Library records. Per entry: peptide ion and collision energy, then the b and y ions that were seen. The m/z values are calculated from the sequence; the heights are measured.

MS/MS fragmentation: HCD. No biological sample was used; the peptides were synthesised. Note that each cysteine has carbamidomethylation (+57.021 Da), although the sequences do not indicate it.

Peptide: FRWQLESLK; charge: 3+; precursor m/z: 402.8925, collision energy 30
MZ 147.113 INT 89 y1
MZ 245.632 INT 15 b3 2+
MZ 260.197 INT 39 y2
MZ 304.177 INT 69 b2
MZ 309.661 INT 19 b4 2+
MZ 347.229 INT 98 y3
MZ 476.271 INT 86 y4
MZ 490.256 INT 31 b3
MZ 530.301 INT 32 y8 2+
MZ 589.356 INT 61 y5
MZ 618.315 INT 100 b4
MZ 731.399 INT 9 b5

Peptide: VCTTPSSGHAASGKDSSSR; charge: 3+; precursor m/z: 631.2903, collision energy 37
MZ 175.119 INT 3 y1
MZ 260.106 INT 24 b2
MZ 262.151 INT 2 y2
MZ 349.183 INT 1 y3
MZ 361.154 INT 2 b3
MZ 436.215 INT 27 y4
MZ 483.236 INT 4 y10 2+
MZ 551.242 INT 8 y5
MZ 551.765 INT 13 y11 2+
MZ 580.276 INT 7 y12 2+
MZ 623.792 INT 15 y13 2+
MZ 667.308 INT 16 y14 2+
MZ 679.337 INT 3 y6
MZ 715.835 INT 100 y15 2+
MZ 736.358 INT 9 y7
MZ 766.358 INT 15 y16 2+
MZ 816.882 INT 12 y17 2+
MZ 823.390 INT 20 y8
MZ 894.428 INT 30 y9
MZ 896.898 INT 4 y18 2+
MZ 965.465 INT 33 y10
MZ 1102.524 INT 7 y11
MZ 1159.545 INT 6 y12
MZ 1246.577 INT 4 y13
MZ 1333.609 INT 5 y14
MZ 1430.662 INT 7 y15

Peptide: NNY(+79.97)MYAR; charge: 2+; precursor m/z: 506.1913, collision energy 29
MZ 175.119 INT 35 y1
MZ 229.093 INT 28 b2
MZ 246.156 INT 61 y2
MZ 409.219 INT 97 y3
MZ 449.170 INT 15 y6 2+
MZ 472.123 INT 15 b3
MZ 540.260 INT 83 y4
MZ 783.290 INT 100 y5
MZ 897.332 INT 26 y6

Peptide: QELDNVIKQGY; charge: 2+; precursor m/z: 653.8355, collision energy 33
MZ 182.081 INT 38 y1
MZ 239.103 INT 20 y2
MZ 258.108 INT 42 b2
MZ 367.161 INT 33 y3
MZ 371.193 INT 13 b3
MZ 486.219 INT 4 b4
MZ 495.256 INT 100 y4
MZ 525.285 INT 1 y9 2+
MZ 563.299 INT 5 b10 2+
MZ 600.262 INT 5 b5
MZ 608.340 INT 51 y5
MZ 699.331 INT 8 b6
MZ 707.409 INT 12 y6
MZ 821.452 INT 14 y7
MZ 936.479 INT 14 y8
MZ 940.510 INT 4 b8
MZ 1049.563 INT 14 y9
MZ 1068.568 INT 1 b9
MZ 1125.590 INT 1 b10
MZ 1178.605 INT 3 y10

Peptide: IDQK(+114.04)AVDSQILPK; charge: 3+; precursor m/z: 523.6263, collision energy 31
MZ 147.113 INT 16 y1
MZ 229.118 INT 27 b2
MZ 244.166 INT 100 y2
MZ 300.161 INT 4 b4 2+
MZ 335.680 INT 5 b5 2+
MZ 343.216 INT 2 y6 2+
MZ 357.177 INT 8 b3
MZ 357.250 INT 28 y3
MZ 442.727 INT 3 b7 2+
MZ 470.334 INT 20 y4
MZ 598.392 INT 8 y5
MZ 599.315 INT 13 b4
MZ 606.851 INT 10 y10 2+
MZ 663.357 INT 3 b11 2+
MZ 670.352 INT 43 b5
MZ 670.880 INT 4 y11 2+
MZ 685.424 INT 34 y6
MZ 728.394 INT 13 y12 2+
MZ 769.420 INT 9 b6
MZ 800.451 INT 90 y7
MZ 884.447 INT 7 b7
MZ 899.520 INT 26 y8
MZ 970.557 INT 20 y9
MZ 1099.538 INT 5 b9
MZ 1212.622 INT 6 b10

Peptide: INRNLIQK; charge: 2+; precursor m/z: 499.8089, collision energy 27
MZ 147.113 INT 39 y1
MZ 275.171 INT 25 y2
MZ 306.185 INT 8 b5 2+
MZ 362.727 INT 3 b6 2+
MZ 388.255 INT 8 y3
MZ 426.756 INT 11 b7 2+
MZ 443.267 INT 8 y7 2+
MZ 498.278 INT 6 b4
MZ 611.362 INT 31 b5
MZ 724.446 INT 100 b6
MZ 852.505 INT 64 b7
MZ 885.526 INT 3 y7

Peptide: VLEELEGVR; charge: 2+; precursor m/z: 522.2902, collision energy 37
MZ 175.119 INT 24 y1
MZ 213.160 INT 28 b2
MZ 274.187 INT 2 y2
MZ 287.171 INT 1 y5 2+
MZ 331.209 INT 33 y3
MZ 342.202 INT 4 b3
MZ 460.251 INT 23 y4
MZ 471.245 INT 2 b4
MZ 573.336 INT 36 y5
MZ 702.378 INT 42 y6
MZ 831.421 INT 100 y7
MZ 944.505 INT 21 y8

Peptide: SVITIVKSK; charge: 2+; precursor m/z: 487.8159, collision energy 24
MZ 187.108 INT 70 b2
MZ 234.145 INT 7 y2
MZ 300.192 INT 23 b3
MZ 362.240 INT 7 y3
MZ 394.766 INT 100 y7 2+
MZ 401.239 INT 13 b4
MZ 444.300 INT 7 y8 2+
MZ 461.308 INT 27 y4
MZ 514.324 INT 3 b5
MZ 574.392 INT 30 y5
MZ 675.440 INT 100 y6
MZ 788.524 INT 97 y7

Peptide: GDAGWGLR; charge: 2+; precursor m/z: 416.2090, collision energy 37
MZ 173.056 INT 41 b2
MZ 175.119 INT 98 y1
MZ 266.156 INT 1 y4 2+
MZ 288.203 INT 9 y2
MZ 345.224 INT 96 y3
MZ 531.304 INT 58 y4
MZ 588.325 INT 100 y5
MZ 659.362 INT 48 y6

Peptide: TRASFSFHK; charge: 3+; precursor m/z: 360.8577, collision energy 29
MZ 142.589 INT 2 y2 2+
MZ 147.113 INT 9 y1
MZ 208.616 INT 3 b4 2+
MZ 216.124 INT 4 y3 2+
MZ 258.156 INT 17 b2
MZ 259.640 INT 11 y4 2+
MZ 282.150 INT 2 b5 2+
MZ 284.172 INT 47 y2
MZ 325.666 INT 1 b6 2+
MZ 329.193 INT 16 b3
MZ 333.174 INT 2 y5 2+
MZ 416.225 INT 100 b4
MZ 431.240 INT 18 y3
MZ 467.730 INT 2 b8 2+
MZ 490.259 INT 1 y8 2+
MZ 518.272 INT 37 y4
MZ 563.294 INT 16 b5
MZ 650.326 INT 4 b6
MZ 665.341 INT 3 y5
MZ 797.394 INT 2 b7

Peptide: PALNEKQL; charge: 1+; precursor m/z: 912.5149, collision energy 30
MZ 169.097 INT 41 b2
MZ 260.160 INT 13 y2
MZ 282.181 INT 37 b3
MZ 388.255 INT 39 y3
MZ 396.224 INT 55 b4
MZ 517.298 INT 17 y4
MZ 525.267 INT 91 b5
MZ 631.341 INT 23 y5
MZ 653.362 INT 100 b6
MZ 744.425 INT 15 y6
MZ 781.420 INT 65 b7
MZ 815.462 INT 8 y7